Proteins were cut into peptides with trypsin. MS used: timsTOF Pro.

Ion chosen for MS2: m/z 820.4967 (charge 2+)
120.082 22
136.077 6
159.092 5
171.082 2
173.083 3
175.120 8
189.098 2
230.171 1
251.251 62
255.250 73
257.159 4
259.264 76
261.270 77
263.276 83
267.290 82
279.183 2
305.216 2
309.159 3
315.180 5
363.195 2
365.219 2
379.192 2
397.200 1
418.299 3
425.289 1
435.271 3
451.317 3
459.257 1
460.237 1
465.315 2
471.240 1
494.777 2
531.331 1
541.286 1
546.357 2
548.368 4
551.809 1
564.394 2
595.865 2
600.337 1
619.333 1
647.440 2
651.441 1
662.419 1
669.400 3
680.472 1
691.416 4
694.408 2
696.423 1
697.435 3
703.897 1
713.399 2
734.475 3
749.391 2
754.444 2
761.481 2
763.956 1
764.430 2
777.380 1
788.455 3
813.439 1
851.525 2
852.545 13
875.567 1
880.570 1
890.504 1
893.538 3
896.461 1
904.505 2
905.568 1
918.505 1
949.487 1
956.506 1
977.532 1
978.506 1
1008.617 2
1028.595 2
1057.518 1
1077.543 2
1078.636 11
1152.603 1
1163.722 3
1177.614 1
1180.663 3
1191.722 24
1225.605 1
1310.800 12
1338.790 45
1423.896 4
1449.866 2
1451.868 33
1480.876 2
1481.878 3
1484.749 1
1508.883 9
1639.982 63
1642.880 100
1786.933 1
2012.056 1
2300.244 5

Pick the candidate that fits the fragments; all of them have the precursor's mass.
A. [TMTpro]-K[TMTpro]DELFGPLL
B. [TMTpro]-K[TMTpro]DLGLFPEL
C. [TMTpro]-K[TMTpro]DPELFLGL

Chosen: C ([TMTpro]-K[TMTpro]DPELFLGL). For the b and y ions, the match counts are 3 for A, 3 for B and 7 for C.

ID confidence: very strong, 98%
Identified fragments: precursor at 1639.982; b6 at 1338.790; b7 at 1451.868; b5 at 1191.722; imm(F) at 120.082; b2 at 852.545; a6 at 1310.800; b4 at 1078.636; b8 at 1508.883; a5 at 1163.722; y7 at 788.455; tag ion at 305.216